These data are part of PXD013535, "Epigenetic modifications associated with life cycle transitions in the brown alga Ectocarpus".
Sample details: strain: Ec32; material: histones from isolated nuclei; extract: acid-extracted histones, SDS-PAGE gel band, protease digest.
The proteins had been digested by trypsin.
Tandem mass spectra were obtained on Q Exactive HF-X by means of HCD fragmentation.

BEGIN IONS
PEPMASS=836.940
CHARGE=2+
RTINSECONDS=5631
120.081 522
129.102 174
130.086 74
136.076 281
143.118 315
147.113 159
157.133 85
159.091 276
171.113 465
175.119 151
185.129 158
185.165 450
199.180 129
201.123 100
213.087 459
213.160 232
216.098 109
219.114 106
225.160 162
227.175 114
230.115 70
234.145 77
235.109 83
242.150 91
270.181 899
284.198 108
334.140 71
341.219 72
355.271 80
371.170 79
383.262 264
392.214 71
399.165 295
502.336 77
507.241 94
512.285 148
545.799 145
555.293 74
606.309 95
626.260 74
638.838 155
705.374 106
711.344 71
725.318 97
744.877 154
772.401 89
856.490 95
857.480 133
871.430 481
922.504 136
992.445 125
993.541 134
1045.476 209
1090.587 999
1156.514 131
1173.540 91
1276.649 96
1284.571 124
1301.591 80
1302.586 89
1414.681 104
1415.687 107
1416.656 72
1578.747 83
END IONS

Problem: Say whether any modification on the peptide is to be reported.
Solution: No, there is none to report.

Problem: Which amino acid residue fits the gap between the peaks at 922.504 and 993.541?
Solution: gap=71.037; residue=alanine (A); residue mass=71.037

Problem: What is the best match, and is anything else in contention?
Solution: {"LAPDWPAGFTDLLTR": "confident, 99%"}

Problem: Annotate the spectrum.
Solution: [(120.081, "imm(F)"), (157.133, "a2"), (159.091, "imm(W)"), (175.119, "y1"), (185.129, "b2"), (399.165, "int PDW"), (502.336, "y4"), (545.799, "y10²⁺"), (638.838, "y11²⁺"), (744.877, "y13²⁺"), (922.504, "y8"), (993.541, "y9"), (1090.587, "y10")]